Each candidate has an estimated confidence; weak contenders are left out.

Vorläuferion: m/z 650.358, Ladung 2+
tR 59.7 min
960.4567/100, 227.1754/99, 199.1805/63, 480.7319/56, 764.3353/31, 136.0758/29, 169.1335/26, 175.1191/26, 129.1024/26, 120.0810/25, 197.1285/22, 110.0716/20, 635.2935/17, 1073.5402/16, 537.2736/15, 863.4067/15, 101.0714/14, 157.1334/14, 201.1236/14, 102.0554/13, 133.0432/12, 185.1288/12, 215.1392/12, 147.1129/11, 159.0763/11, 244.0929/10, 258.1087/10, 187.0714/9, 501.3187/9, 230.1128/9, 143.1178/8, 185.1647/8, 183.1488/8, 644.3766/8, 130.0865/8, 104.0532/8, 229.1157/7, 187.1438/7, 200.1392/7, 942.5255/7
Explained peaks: {"175.1191": "y1", "635.2935": "y5", "764.3353": "y6", "863.4067": "y7", "960.4567": "y8", "480.7319": "y8(2+)", "1073.5402": "y9", "537.2736": "y9(2+)", "227.1754": "b2", "199.1805": "a2", "169.1335": "int. PV-CO", "197.1285": "int. PV", "230.1128": "int. QT", "101.0714": "immonium Q", "102.0554": "immonium E", "133.0432": "immonium C(cam)"}
Match: ILLPVEAC[+57.0215]QTR
Reliability: 99%
Explained intensity: 65%
Backbone bonds with an ion: 6 of 10
Neutral mass: 1298.701 Da
Order not fixed by the main ion series: A7-T10

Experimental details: The specimen is from Giardia lamblia ATCC 50803. Cleaved with trypsin. Measured on Q Exactive Plus (HCD).